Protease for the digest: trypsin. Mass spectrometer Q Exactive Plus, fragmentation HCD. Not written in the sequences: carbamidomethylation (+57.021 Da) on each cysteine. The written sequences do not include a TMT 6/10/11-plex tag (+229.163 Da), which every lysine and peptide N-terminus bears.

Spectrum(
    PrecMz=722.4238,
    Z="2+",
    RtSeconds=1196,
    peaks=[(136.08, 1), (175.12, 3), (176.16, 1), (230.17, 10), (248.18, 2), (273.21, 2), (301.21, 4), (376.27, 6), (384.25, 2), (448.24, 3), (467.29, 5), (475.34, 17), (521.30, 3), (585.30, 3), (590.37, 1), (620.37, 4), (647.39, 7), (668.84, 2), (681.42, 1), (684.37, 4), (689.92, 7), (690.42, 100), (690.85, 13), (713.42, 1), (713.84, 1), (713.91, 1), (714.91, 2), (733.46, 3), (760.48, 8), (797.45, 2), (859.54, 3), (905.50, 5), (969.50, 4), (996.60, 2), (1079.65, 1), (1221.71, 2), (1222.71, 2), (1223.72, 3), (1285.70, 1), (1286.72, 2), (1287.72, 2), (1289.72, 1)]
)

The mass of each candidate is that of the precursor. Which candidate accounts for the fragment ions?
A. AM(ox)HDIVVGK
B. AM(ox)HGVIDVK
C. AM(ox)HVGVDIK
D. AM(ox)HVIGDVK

Option D.

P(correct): 0.99
Ion assignments: 230.17 (intact tag), 273.21 (a1), 301.21 (b1), 376.27 (y1), 384.25 (b2-CH4SO), 448.24 (b2), 475.34 (y2), 521.30 (b3-CH4SO), 585.30 (b3), 590.37 (y3), 620.37 (b4-CH4SO), 647.39 (y4), 684.37 (b4), 690.42 (precursor-CH4SO++), 713.42 (precursor-H2O++), 713.91 (precursor-NH3++), 733.46 (b5-CH4SO), 760.48 (y5), 797.45 (b5), 859.54 (y6), 905.50 (b7-CH4SO), 969.50 (b7), 996.60 (y7), 1079.65 (y8-CH4SO)